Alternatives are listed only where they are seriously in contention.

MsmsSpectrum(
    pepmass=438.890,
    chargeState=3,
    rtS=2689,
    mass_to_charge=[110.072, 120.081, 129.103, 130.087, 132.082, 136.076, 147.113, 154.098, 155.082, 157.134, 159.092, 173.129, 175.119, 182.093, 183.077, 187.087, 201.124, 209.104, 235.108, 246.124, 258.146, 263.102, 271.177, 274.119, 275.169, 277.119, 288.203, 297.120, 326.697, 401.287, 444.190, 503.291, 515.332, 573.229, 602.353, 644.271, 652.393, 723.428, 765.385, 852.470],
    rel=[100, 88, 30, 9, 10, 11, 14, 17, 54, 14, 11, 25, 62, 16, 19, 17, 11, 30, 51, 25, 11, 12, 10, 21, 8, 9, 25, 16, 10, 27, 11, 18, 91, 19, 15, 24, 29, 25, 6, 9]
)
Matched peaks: 110.072 immonium H | 120.081 immonium F | 175.119 y1 | 182.093 b2-H2O | 183.077 b2-NH3 | 209.104 int. AH | 235.108 int. DF-CO | 263.102 int. DF | 271.177 y2-NH3 | 277.119 int. FE | 288.203 y2 | 297.120 b3-H2O | 326.697 y5++ | 401.287 y3 | 444.190 b4-H2O | 515.332 y4 | 573.229 b5-H2O | 644.271 b6-H2O | 652.393 y5 | 723.428 y6 | 852.470 y7
Putative peptide: QADFEAHNILR with an M+1 precursor [very likely, 90%]
Intensity explained: 68%
Source protein: GMP synthase [glutamine-hydrolyzing] (GMPS, P49915)
Protein's organism: Homo sapiens

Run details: The sample was obtained from Homo sapiens. Proteins were proteolysed with trypsin. The spectra were recorded with HCD fragmentation.